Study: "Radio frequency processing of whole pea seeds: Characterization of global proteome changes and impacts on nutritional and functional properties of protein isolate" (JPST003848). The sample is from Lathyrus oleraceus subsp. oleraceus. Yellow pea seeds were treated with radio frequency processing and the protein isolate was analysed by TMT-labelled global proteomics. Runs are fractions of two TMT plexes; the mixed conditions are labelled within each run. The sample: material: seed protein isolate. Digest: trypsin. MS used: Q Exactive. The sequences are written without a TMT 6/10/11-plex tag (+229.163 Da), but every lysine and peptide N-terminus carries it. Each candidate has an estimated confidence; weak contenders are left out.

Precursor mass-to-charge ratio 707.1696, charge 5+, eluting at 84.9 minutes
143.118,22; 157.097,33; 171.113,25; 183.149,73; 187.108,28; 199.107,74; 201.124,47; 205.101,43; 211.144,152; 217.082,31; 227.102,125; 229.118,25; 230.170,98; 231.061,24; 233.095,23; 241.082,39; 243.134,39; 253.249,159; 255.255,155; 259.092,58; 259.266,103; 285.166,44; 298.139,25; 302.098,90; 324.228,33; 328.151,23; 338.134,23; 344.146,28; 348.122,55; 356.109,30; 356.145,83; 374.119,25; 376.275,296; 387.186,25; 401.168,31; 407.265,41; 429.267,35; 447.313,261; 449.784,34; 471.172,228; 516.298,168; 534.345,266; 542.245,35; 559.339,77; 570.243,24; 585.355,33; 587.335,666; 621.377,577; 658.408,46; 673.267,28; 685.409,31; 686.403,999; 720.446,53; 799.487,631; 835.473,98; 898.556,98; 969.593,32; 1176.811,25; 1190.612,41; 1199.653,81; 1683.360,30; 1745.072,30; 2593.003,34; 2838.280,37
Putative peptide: AGASAVLVADDIEEPLITMDTPEEDVSSAK, 99%
Modifications: only the fixed ones
Molecular formula: C146[13C]8H253N33[15N]2O56S
Calculated monoisotopic mass: 3530.7955 Da
Matched intensity: 87%
Backbone bonds with an ion: 15 of 29
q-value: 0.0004
Explained peaks: 376.275 (y1) | 447.313 (y2) | 534.345 (y3) | 621.377 (y4) | 720.446 (y5) | 835.473 (y6) | 1190.612 (y9) | 429.267 (b3) | 516.298 (b4) | 587.335 (b5) | 686.403 (b6) | 799.487 (b7) | 898.556 (b8) | 969.593 (b9) | 1199.653 (b11) | 559.339 (a5) | 658.408 (a6) | 143.118 (internal AV-CO) | 171.113 (internal AV) | 183.149 (internal PL-CO) | 187.108 (internal VS) | 199.107 (internal TP) | 201.124 (internal DI-CO) | 205.101 (internal TM-CO) | 211.144 (internal PL) | 217.082 (internal DT) | 227.102 (internal EP) | 229.118 (internal DI) | 231.061 (internal DD) | 233.095 (internal TM) | 241.082 (internal EE-H2O) | 243.134 (internal IE) | 259.092 (internal EE) | 302.098 (internal ADD) | 324.228 (internal PLI) | 328.151 (internal TPE) | 338.134 (internal EEP-H2O) | 344.146 (internal DDI) | 348.122 (internal TMD) | 356.109 (internal EED-H2O) | 356.145 (internal EEP) | 374.119 (internal EED) | 401.168 (internal VADD) | 471.172 (internal PEED) | 570.243 (internal PEEDV) | 230.170 (cleaved tag)